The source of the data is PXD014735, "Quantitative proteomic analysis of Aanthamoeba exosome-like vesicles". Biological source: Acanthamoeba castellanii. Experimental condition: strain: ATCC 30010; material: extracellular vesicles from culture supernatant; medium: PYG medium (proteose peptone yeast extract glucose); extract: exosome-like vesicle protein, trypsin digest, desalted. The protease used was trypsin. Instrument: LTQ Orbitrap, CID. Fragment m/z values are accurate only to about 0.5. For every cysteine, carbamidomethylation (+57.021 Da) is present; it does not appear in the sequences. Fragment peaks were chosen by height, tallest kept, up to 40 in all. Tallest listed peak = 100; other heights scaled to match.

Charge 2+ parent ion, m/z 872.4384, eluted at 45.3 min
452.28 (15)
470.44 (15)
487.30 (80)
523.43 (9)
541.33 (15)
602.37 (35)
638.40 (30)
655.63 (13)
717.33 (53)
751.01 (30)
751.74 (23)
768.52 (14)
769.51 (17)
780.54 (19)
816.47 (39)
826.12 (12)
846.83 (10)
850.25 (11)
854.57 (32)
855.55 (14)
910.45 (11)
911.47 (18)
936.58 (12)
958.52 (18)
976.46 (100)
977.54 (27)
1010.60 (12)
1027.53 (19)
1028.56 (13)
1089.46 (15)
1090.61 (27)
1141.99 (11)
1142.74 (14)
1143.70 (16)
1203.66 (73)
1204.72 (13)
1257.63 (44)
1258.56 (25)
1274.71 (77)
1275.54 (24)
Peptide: ALTAIANLCVDDPTNR
Est. probability: 99%
Next best: nothing close
Intensity explained: 77%
Bond coverage: 9 of 15
Measured neutral mass: 1742.862 Da
Residues the ladder does not order: A1-L2, T3-I5, P13-R16
Peak assignments:
452.28 (15) b(5)-H2O
470.44 (15) b(5)
487.30 (80) y(4)
523.43 (9) b(6)-H2O
541.33 (15) b(6)
602.37 (35) y(5)
638.40 (30) b(7)-NH3
655.63 (13) n/a
717.33 (53) y(6)
751.01 (30) n/a
751.74 (23) n/a
768.52 (14) b(8)
769.51 (17) n/a
780.54 (19) y(14)²⁺
816.47 (39) y(7)
826.12 (12) n/a
846.83 (10) n/a
850.25 (11) n/a
854.57 (32) n/a
855.55 (14) n/a
910.45 (11) b(9)-H2O
911.47 (18) b(9)-NH3
936.58 (12) n/a
958.52 (18) n/a
976.46 (100) y(8)
977.54 (27) y(8) iso1
1010.60 (12) b(10)-NH3
1027.53 (19) b(10)
1028.56 (13) b(10) iso1
1089.46 (15) y(9)
1090.61 (27) n/a
1141.99 (11) n/a
1142.74 (14) b(11)
1143.70 (16) n/a
1203.66 (73) y(10)
1204.72 (13) y(10) iso1
1257.63 (44) b(12)
1258.56 (25) b(12) iso1
1274.71 (77) y(11)
1275.54 (24) y(11) iso1